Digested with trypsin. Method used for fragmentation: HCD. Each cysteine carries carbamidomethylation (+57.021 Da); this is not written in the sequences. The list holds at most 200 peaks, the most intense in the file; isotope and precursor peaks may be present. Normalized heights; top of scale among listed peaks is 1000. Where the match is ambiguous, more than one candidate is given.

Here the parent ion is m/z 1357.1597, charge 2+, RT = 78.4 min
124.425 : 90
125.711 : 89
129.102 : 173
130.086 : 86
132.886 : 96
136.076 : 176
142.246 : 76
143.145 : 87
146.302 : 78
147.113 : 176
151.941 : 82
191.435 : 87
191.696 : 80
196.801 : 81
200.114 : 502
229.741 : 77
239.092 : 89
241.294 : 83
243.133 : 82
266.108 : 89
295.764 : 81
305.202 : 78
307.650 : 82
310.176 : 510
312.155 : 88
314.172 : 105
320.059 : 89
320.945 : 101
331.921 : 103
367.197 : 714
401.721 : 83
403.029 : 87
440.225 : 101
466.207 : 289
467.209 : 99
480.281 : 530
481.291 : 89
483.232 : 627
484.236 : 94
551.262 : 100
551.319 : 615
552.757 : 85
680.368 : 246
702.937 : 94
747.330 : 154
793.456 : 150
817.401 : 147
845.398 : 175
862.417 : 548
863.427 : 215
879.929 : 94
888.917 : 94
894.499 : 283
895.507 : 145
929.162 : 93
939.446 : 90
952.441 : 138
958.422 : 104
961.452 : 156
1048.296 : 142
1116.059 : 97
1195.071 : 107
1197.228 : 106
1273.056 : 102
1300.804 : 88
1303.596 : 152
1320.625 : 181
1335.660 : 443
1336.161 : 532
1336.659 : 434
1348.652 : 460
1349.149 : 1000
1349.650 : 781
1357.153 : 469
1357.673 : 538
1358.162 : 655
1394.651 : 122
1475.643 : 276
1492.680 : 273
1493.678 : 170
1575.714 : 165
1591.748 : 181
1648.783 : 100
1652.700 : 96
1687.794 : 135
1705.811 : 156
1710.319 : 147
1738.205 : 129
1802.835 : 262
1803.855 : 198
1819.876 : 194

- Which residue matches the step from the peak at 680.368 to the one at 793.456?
  A residue mass of 113.084, that of leucine or isoleucine (L/I), matches the observed gap of 113.088.

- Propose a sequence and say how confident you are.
  1) (carb)-RGPEPGPQPTMEGDVLDTLEALGYK (prob. 99%)

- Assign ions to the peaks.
  147.113 [y1] | 310.176 [y2] | 367.197 [y3] | 480.281 [y4] | 551.319 [y5] | 680.368 [y6] | 793.456 [y7] | 894.499 [y8] | 1116.059 [y21^2] | 200.114 [b1] | 483.232 [b4] | 862.417 [b8] | 1320.625 [b12] | 1591.748 [b15] | 129.102 [y1-18] | 130.086 [y1-17] | 466.207 [b4-17] | 845.398 [b8-17] | 1303.596 [b12-17] | 1475.643 [b14-17] | 1687.794 [b16-17] | 1802.835 [b17-17] | 952.441 [b18-17^2] | 1348.652 [parent-17^2] | 243.133 [LE internal] | 314.172 [LEA internal] | 136.076 [Y immonium] | 467.209 [b4-17 M+1] | 484.236 [b4 M+1] | 863.427 [b8 M+1] | 895.507 [y8 M+1] | 1349.149 [parent-17^2 M+1] | 1349.650 [parent-17^2 M+2]

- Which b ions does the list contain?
  b1, b4, b8, b12 and b15.

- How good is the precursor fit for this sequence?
  Calculated m/z: 1357.1605; error: -0.6 ppm.

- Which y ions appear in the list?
  y1, y2, y3, y4, y5, y6, y7, y8 and y21.